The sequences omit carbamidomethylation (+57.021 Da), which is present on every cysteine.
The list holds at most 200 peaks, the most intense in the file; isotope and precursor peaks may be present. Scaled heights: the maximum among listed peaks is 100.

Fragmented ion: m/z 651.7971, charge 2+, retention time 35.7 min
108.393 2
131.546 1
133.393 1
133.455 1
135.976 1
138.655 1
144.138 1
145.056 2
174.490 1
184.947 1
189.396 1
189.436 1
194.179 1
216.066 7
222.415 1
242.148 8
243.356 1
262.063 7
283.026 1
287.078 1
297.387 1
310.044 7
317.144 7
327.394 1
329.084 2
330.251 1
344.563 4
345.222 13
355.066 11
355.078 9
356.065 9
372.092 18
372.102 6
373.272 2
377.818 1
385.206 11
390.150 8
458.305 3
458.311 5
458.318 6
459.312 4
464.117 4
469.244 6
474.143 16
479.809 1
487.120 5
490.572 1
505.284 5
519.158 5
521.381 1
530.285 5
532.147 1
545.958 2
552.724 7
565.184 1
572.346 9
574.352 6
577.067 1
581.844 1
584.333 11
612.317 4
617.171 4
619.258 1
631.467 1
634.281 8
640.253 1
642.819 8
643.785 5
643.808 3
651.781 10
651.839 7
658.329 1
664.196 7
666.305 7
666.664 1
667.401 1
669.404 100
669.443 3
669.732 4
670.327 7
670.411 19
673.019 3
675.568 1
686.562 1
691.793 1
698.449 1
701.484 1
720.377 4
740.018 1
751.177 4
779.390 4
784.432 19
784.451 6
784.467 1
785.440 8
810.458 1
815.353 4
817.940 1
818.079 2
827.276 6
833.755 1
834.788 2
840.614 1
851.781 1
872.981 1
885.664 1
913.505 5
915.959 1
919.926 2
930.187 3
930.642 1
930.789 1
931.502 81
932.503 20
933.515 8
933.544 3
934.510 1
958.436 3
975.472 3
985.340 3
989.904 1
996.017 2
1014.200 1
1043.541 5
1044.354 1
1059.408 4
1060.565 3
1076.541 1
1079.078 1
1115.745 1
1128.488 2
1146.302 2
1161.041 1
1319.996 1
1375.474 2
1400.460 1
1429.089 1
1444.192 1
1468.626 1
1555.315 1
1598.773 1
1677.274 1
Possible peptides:
  Y(ph)QFDPNLGIR - 99%
Chemical formula: C56H84N15O19P | Mass error: -0.7 ppm | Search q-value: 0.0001 | Source protein: Proteasome adapter and scaffold protein ECM29 (ECPAS, Q5VYK3) | Location: 1130-1139 | Neutral mass: 1301.580 Da | Residues the ladder does not order: G8-I9
Annotated peaks:
345.222	y3
355.066	b2-NH3
372.092	b2
458.311	y4
519.158	b3
530.285	y9++
572.346	y5
617.171	b4-NH3
669.404	y6
784.432	y7
785.440	y7 isotope
827.276	b6-H2O
913.505	y8-H2O
931.502	y8
932.503	y8 isotope
933.515	y8 2nd isotope
1128.488	b9

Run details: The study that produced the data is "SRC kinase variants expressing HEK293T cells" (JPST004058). Material from Homo sapiens was analysed. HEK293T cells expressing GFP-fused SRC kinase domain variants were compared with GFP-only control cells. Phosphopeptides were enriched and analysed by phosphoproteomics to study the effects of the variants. Recorded for this sample: strain: HEK293T; material: cell lysate; extract: TiO2 phosphopeptide enrichment. The protein sample was treated with trypsin for digestion.